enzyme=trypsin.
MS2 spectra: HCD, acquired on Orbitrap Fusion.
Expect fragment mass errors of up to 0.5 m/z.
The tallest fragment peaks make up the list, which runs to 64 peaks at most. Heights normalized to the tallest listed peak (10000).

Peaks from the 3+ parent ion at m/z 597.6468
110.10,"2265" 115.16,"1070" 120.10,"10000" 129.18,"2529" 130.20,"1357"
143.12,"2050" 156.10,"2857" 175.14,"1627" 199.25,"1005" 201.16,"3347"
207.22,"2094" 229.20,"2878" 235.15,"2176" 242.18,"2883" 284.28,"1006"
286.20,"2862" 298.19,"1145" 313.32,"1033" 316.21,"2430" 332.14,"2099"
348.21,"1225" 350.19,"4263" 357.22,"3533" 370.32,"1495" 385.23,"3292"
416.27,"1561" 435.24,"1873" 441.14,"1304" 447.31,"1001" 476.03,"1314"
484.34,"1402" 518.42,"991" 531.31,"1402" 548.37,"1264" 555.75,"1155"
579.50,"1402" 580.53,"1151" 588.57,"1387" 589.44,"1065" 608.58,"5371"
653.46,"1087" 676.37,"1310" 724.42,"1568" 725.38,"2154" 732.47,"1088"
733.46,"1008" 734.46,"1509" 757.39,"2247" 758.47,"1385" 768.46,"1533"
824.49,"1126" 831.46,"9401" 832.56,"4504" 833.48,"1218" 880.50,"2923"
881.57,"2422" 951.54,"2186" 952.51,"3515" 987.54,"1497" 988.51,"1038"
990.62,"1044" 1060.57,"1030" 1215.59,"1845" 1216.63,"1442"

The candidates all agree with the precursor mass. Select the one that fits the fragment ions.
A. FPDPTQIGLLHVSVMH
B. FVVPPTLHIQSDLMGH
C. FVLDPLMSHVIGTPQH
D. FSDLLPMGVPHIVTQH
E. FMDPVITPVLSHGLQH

The answer is D.

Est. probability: 99%
Annotated peaks: y1 = 156.10 | y2 = 284.28 | y3 = 385.23 | y4 = 484.34 | y6 = 734.46 | y7 = 831.46 | y7 2+ = 416.27 | y9 = 987.54 | y11 = 1215.59 | y11 2+ = 608.58 | b2 = 235.15 | b3 = 350.19 | b3-H2O = 332.14 | a2 = 207.22 | a4 = 435.24 | a5 = 548.37 | H immonium = 110.10 | F immonium = 120.10 | y7 isotope = 832.56 | y9 isotope = 988.51 | y11 isotope = 1216.63